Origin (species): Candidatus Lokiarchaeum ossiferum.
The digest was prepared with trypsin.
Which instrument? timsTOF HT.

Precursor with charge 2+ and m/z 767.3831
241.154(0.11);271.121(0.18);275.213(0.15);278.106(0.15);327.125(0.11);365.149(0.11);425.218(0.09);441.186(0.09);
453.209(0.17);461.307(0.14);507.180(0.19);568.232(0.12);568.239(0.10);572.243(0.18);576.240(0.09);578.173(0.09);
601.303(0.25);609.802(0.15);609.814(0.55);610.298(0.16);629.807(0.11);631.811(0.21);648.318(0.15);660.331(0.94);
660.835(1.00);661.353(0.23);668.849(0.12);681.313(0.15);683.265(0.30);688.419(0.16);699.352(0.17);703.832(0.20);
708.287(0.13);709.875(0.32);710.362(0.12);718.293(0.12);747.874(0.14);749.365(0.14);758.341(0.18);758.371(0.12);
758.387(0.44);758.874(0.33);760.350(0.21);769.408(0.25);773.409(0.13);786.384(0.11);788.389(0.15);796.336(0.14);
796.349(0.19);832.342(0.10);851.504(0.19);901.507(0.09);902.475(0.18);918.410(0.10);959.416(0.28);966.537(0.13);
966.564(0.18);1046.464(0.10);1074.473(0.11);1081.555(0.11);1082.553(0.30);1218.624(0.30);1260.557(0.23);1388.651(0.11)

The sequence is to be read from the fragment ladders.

Neutral mass 1532.752 Da (precursor m/z 767.3831, 2+).

Beginning at water plus a proton (19.018), read the y ions from the C-terminus:
y2 275.213: +256.195 = possibly K + K
y? 461.307: +186.094 = a gap, perhaps W, or S + V
y? 851.504: +390.197 = a gap, left open
y? 966.537: +115.033 = D
y? 1081.555: +115.018 = D
y? 1218.624: +137.069 = H
What is left from the last y ion to MH+: 315.13 = a gap, perhaps E + W

b series from the N-terminal end, starting value H+ (1.007):
b? 453.209: +452.202 = a gap, left open
b? 568.239: +115.030 = D
b? 683.265: +115.026 = D
b? 796.349: +113.084 = L/I
b? 959.416: +163.067 = Y

Joining the ladders at b 959.416 and y 461.307: 114.04 = N

Partial sequence: {315.13}HDDLYN{186.094}{256.195}. L = Leu or Ile.

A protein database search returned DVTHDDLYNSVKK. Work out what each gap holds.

Gap 315.13 -> DVT (315.143)
Gap 186.094 -> SV (186.100)
Gap 256.195 -> KK (256.190)
The peptide's calculated mass is 1532.747 Da.

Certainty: firm, 99%
Peak annotations:
m/z 660.835: y11^2+ iso1
m/z 660.331: y11^2+
m/z 609.814: y10^2+
m/z 758.874: prec-NH3^2+
m/z 709.875: y12^2+
m/z 683.265: b6
m/z 1218.624: y10
m/z 959.416: b8
m/z 601.303: y10-NH3^2+
m/z 796.349: b7
m/z 851.504: y7
m/z 572.243: b10-NH3^2+
m/z 453.209: b4
m/z 275.213: y2
m/z 461.307: y4
m/z 966.537: y8
m/z 758.371: prec-H2O^2+
m/z 1081.555: y9
m/z 365.149: int. YNS
m/z 568.239: b5
m/z 425.218: a4